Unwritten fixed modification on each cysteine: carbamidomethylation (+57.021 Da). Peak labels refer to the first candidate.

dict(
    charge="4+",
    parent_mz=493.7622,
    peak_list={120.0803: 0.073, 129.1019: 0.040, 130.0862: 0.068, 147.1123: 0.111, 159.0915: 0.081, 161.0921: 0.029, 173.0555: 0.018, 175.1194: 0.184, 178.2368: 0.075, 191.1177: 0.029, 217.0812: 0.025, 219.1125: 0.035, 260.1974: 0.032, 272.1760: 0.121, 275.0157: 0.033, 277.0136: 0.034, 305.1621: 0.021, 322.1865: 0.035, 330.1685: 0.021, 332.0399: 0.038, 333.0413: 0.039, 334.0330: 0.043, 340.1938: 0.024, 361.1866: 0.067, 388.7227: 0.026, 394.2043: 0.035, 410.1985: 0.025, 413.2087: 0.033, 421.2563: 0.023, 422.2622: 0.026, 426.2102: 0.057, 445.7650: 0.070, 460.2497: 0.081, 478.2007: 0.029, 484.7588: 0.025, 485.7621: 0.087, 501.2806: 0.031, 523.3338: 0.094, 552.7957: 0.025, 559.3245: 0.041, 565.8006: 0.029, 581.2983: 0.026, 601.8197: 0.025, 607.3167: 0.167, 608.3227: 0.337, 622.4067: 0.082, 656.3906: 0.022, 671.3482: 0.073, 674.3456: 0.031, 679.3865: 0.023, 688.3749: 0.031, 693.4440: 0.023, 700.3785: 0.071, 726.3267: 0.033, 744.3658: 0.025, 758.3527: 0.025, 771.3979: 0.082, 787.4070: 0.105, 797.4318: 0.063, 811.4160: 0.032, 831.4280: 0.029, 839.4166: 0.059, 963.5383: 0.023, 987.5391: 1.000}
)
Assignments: 175.1194 y1, 771.3979 y7, 460.2497 y4, 361.1866 y3, 797.4318 b15-H2O++, 559.3245 y5, 413.2087 y8-NH3++, 674.3456 y6, 501.2806 b9++, 565.8006 b10++, 388.7227 b7++, 340.1938 b6++, 679.3865 b6
Matches:
1. ERKPAPPPQEAPDVVADR 0.99
Precursor error: +1.2 ppm
Intensity explained: 16%
Bonds covered: 10 of 17
Order not fixed by the main ion series: E1-P6, P8-Q9, A16-D17

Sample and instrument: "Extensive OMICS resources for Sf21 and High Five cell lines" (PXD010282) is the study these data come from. The study covers Spodoptera frugiperda and Trichoplusia ni. Conditions of this sample: strain: High Five; material: cells; extract: tryptic peptides, high pH reversed-phase prefractionated; method: MaxQuant Andromeda peak list, HCD FTMS. The sample was digested using trypsin. Where isotope peaks gave a fragment's charge, it was converted to its singly charged m/z.